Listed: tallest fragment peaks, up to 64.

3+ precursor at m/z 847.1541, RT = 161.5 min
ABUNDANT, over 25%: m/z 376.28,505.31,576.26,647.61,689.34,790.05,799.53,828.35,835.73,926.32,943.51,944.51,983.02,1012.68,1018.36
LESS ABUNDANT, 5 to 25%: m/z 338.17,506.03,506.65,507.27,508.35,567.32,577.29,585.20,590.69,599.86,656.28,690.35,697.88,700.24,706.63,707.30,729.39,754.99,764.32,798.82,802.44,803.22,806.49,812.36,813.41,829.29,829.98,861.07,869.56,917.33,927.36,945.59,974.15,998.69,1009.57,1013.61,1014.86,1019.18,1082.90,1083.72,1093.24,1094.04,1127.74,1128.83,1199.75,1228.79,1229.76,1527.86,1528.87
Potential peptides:
- [TMT6plex]-SAPLMVDPGTLTDPLLIAEK[TMT6plex], 99%
Mods: a TMT 6/10/11-plex tag on the N-terminus and a TMT 6/10/11-plex tag on K20; Molecular formula: C109[13C]8H197N23[15N]2O34S; Theoretical neutral mass: 2538.4385 Da; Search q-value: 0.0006; Protein match: DNA-directed RNA polymerase I (PAPYR_427, A0ABQ8UVP7); Location: 93-112; Neutral mass: 2538.440 Da; Specificity: one end was not made by the enzyme
Ion assignments:
376.28 y1
505.31 y2
576.26 y3
577.29 y3 isotope
599.86 b10 2+
647.61 b11-H2O 2+
656.28 b11 2+
689.34 y4
690.35 y4 isotope
697.88 b12-H2O 2+
707.30 b12 2+
729.39 b5
764.32 b13 2+
790.05 y13-H2O 2+
798.82 y13 2+
802.44 y5
828.35 b6
829.29 b6 isotope
869.56 b15 2+
926.32 b16 2+
943.51 b7
944.51 b7 isotope
983.02 b17 2+
1012.68 y7
1013.61 y7 isotope
1018.36 b18 2+
1082.90 b19 2+
1127.74 y8
1128.83 y8 isotope
1228.79 y9
1229.76 y9 isotope
1527.86 b13
1528.87 b13 isotope

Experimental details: The sample was taken from Paratrimastix pyriformis. Sample conditions: material: cells; tmt channels: differential centrifugation subcellular fractions (LOPIT). The digestion used trypsin. The instrument was Orbitrap Fusion, and the fragmentation method was CID. MS2 resolution: low (0.5 m/z tolerance).